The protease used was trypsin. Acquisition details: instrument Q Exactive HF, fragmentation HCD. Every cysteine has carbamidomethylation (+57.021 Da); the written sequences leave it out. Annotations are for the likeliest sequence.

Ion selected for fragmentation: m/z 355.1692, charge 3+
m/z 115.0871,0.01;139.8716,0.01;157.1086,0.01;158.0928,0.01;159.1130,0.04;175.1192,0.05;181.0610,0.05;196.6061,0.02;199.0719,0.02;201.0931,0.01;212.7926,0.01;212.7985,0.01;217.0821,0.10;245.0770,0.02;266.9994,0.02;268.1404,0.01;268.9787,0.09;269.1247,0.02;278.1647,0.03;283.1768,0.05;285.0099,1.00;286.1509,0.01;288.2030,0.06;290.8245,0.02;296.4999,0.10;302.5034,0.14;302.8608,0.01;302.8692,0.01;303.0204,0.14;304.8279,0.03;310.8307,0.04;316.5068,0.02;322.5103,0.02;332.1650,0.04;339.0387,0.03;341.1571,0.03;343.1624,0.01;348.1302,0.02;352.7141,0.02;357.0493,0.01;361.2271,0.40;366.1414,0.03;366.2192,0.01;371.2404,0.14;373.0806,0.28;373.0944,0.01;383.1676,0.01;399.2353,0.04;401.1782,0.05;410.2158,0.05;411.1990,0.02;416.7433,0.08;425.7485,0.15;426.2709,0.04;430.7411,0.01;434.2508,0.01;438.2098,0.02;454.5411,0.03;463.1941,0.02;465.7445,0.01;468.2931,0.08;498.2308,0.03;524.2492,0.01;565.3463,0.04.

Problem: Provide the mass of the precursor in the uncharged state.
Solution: (m/z − 1.00728) × 3 = 1062.486 Da.

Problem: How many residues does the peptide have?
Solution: 8 amino acid residues.

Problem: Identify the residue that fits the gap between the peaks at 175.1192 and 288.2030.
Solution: The separation is 113.0838, consistent with leucine or isoleucine (L/I) at residue mass 113.0841.

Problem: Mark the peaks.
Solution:
175.1192: y1 +R
288.2030: y2 +L
332.1650: y5 2+ +PPT(+79.97)
410.2158: y6 2+ +R
245.0770: b2 +DE
401.1782: b3 +R
201.0931: b3 2+
498.2308: b4 +P
157.1086: y1-H2O
158.0928: y1-NH3
371.2404: y3-H3PO4
468.2931: y4-H3PO4
565.3463: y5-H3PO4
283.1768: y5-H3PO4 2+
361.2271: y6-H3PO4 2+
425.7485: y7-H3PO4 2+
383.1676: b3-H2O
217.0821: a2
322.5103: precursor-H3PO4 3+

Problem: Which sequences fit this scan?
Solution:
- DERPPT(+79.97)LR	99%

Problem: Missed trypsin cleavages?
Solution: No missed cleavages.

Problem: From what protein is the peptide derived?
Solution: Isoform LCRMP-1 of Dihydropyrimidinase-related protein 1 (CRMP1, Q14194-2), residues 103 to 110.

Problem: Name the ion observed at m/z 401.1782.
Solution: You are looking at b3 at m/z 401.1782, which corresponds to the first 3 residues (DER), charge 1+.

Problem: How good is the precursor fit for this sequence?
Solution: Theoretical m/z = 355.1693, thus error = -0.1 ppm.